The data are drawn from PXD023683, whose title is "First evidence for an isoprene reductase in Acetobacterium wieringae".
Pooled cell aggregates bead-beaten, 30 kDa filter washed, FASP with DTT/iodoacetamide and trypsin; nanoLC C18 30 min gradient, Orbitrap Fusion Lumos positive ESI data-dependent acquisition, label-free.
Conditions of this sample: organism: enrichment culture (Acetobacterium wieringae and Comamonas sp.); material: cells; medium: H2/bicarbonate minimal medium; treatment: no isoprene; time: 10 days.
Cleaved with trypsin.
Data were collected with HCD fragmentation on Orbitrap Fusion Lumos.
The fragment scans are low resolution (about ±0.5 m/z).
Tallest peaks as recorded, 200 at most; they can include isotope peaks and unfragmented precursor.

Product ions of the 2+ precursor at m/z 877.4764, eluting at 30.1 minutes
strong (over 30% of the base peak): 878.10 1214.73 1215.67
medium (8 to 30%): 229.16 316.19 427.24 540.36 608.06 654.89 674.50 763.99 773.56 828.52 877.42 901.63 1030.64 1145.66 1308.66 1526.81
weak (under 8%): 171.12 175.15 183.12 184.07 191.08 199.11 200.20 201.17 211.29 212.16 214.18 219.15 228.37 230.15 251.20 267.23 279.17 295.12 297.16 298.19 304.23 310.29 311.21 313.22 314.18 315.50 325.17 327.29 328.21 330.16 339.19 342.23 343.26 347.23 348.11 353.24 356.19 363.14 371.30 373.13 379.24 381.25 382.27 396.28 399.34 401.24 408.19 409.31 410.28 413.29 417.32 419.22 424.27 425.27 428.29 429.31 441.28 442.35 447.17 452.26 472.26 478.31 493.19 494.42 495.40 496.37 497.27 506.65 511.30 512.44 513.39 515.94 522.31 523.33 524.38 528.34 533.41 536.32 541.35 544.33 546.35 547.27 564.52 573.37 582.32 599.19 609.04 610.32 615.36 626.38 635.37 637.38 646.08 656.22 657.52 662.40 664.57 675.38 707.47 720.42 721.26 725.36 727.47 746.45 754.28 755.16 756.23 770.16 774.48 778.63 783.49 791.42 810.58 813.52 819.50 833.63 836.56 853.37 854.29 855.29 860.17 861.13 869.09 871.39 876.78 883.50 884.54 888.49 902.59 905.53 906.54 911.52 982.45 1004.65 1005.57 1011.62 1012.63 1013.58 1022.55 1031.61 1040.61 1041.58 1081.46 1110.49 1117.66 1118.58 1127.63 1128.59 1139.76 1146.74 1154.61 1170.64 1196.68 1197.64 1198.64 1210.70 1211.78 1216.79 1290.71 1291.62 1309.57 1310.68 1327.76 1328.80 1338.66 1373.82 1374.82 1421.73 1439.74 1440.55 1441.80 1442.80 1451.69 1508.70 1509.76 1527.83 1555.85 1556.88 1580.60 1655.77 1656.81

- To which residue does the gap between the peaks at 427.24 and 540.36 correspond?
  The observed gap, 113.12, agrees with the residue mass of leucine or isoleucine (L/I), 113.08.

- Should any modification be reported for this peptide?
  Modifications to report: none.

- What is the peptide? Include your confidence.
  1. VVNNIPLVNEETKER, 99%

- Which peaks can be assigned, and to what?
  - y(1), 175.15
- y(2), 304.23
- y(7), 905.53
- y(8), 1004.65
- y(9), 1117.66
- y(10), 1214.73
- y(10)²⁺, 608.06
- y(11), 1327.76
- y(12), 1441.80
- y(13), 1555.85
- b(2), 199.11
- b(3), 313.22
- b(4), 427.24
- b(5), 540.36
- y(6)-H2O, 773.56
- y(10)-NH3, 1197.64
- b(4)-NH3, 410.28
- b(5)-NH3, 523.33
- a(2), 171.12
- a(4), 399.34
- a(5), 512.44
- b(4) iso1, 428.29
- b(5)-NH3 iso1, 524.38
- b(5) iso1, 541.35
- y(6)-H2O iso1, 774.48
- y(7) iso1, 906.54
- y(8) iso1, 1005.57
- y(9) iso1, 1118.58
- y(10)-NH3 iso1, 1198.64
- y(10) iso1, 1215.67
- y(11) iso1, 1328.80
- y(12) iso1, 1442.80
- y(13) iso1, 1556.88

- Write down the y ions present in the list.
  y1, y2, y7, y8, y9, y10, y11, y12 and y13.

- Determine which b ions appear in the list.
  b2, b3, b4 and b5.

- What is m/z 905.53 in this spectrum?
  Peak m/z 905.53 -> y(7): the last 7 residues (NEETKER), charge 1+.